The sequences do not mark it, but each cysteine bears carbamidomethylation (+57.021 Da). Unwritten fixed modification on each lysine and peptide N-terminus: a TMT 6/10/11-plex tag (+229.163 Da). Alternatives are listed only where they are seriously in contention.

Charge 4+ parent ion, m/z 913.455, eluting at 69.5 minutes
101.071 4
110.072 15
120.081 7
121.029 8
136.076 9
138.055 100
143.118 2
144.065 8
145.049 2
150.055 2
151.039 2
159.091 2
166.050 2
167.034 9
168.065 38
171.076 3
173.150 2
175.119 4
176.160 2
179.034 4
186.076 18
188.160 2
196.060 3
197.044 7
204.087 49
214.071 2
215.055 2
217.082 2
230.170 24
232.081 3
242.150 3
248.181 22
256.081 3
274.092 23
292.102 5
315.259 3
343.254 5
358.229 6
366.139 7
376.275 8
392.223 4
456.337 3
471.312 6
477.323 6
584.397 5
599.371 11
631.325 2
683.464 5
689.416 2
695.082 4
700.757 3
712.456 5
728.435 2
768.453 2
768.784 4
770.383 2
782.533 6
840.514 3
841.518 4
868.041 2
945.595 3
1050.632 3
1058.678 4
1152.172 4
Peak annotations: immonium Q 101.07; immonium H 110.07; immonium Y 136.08; oxonium HexNAc fragment 138.06; oxonium HexNAc fragment 144.07; oxonium HexNAc-2H2O 168.07; oxonium HexNAc-H2O 186.08; oxonium HexNAc 204.09; intact tag 230.17; int LQ 242.15; oxonium NeuAc-H2O 274.09; oxonium NeuAc 292.10; a1 315.26; b1 343.25; oxonium HexHexNAc 366.14; y1 376.28; b2 456.34; y2 477.32; b3 584.40; b4 683.46; Y0+++ 700.76; Y1+++ 768.45; Y1+++ isotope 768.78; b5 782.53; b6 945.60; Y0++ 1050.63; b7 1058.68; Y1++ 1152.17
Peptide call: LLQVVYLHSNN(+1548.54)ITK selected as M+2 - fairly high
Matched intensity: 71%
Bond coverage: 9 of 13
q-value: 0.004
Protein match: Biglycan (BGN, P21810)
Position in protein: 301-314
Order not fixed by the main ion series: H8-I12

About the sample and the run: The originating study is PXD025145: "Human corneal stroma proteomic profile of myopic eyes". The sample comes from Homo sapiens. Experimental condition: run type: fraction series; material: corneal stroma tissue (surgical lenticule); clinical group: myopia; tmt channels: low myopia (3 pools) and high myopia (3 pools); fraction: fraction 14. Proteolytic enzyme: trypsin. Measured on Q Exactive (HCD).